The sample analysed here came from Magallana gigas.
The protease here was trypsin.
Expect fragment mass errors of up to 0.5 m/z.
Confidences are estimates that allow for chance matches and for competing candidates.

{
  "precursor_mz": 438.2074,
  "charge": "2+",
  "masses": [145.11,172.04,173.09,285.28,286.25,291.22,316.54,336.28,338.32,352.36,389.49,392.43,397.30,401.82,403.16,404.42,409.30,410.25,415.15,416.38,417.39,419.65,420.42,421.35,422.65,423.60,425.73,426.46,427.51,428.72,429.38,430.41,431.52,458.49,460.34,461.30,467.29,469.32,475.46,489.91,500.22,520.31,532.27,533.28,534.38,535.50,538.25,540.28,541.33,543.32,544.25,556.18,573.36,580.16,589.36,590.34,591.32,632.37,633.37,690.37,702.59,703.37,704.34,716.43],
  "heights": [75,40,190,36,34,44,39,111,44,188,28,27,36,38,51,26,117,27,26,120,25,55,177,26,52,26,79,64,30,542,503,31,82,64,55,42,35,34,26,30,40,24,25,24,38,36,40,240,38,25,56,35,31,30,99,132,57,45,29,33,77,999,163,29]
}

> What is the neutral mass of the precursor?
M = (m/z − 1.00728) × 2 = 874.400 Da.

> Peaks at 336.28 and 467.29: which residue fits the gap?
They sit 131.01 apart, and that matches methionine (M) (residue mass 131.04).

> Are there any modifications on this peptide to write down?
No.

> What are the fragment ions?
- 338.32: y2
- 409.30: y3
- 540.28: y4
- 703.37: y5
- 352.36: y5++
- 173.09: b2
- 336.28: b3
- 467.29: b4
- 538.25: b5
- 520.31: b5-H2O
- 145.11: a2
- 428.72: precursor-H2O++
- 410.25: y3 isotope
- 541.33: y4 isotope
- 704.34: y5 isotope

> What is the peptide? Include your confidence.
* TAYMAYR 95%

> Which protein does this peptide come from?
Endothelin-converting enzyme 1 (A0A8W8NTG4), residues 682 to 688 (not unique: other genes encoding it, 3).

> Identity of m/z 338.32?
The ion observed at m/z 338.32 is y2. It represents the last 2 residues (YR), charge 1+.

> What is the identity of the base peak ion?
m/z 703.37 represents y5, namely the last 5 residues (YMAYR), charge 1+.

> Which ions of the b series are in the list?
b2, b3, b4 and b5.